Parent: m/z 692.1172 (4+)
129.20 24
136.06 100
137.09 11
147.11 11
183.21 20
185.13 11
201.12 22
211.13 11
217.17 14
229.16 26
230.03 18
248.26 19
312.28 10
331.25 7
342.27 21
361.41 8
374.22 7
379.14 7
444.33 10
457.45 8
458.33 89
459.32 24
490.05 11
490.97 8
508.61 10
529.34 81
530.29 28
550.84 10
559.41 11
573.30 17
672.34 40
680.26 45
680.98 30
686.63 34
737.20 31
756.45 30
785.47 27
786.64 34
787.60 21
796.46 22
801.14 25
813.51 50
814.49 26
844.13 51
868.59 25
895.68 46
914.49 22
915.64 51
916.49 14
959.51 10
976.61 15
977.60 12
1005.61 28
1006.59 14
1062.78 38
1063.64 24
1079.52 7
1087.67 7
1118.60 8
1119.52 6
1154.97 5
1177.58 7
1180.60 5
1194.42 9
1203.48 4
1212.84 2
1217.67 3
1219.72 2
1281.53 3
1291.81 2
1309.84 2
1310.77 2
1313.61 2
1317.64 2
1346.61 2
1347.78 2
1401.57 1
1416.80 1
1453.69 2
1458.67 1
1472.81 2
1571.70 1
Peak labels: y1 +K (147.11), y2 +T (248.26), y4 +PL (458.33), y5 +A (529.34), y7 +NL (756.45), y8 +G (813.51), y9 +Y (976.61), y10 +C (1079.52), b3 +SKD (331.25), b4 +I (444.33), b5 +E (573.30), b6 +V (672.34), b7 +L (785.47), b8 +E (914.49), b12 (1309.84), b13 +Y (1472.81), b13^2 (737.20), b14^2 +V (786.64), b15^2 +D (844.13), b16^2 +C (895.68), b18^2 +YG (1005.61), b19^2 +N (1062.78), b21^2 +LA (1154.97), b22^2 +P (1203.48), y1-18 (129.20), y8-17 (796.46), y9-17 (959.51), y11-17 (1177.58), Imm-Y (136.06), y4 isotope (459.32), y5 isotope (530.29), y8 isotope (814.49)
Possible peptides:
1) SKDIEVLEGKPIYVDCYGNLAPLTK	almost certain
Mods: none
Chemical formula: C125H201N29O39S
Explained intensity: 60%
Backbone bonds with an ion: 19 of 24
Protein: Ankyrin-3 (Ank3, G5E8K5)
Location: 1355-1379
Species: Mus musculus
Measured neutral mass: 2764.440 Da
Order taken from the database: S1-D3, G9-I12

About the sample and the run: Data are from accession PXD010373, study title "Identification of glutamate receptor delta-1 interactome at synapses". Species of origin: Mus musculus. The sample: strain: Swiss; material: brain synaptic membrane fraction; time: postnatal day 15; extract: immunoprecipitation, on-bead tryptic digest. Digestion enzyme: trypsin. Which instrument and fragmentation? Orbitrap Fusion Lumos and HCD. Fragments were measured at unit resolution, so match them within 0.5 m/z.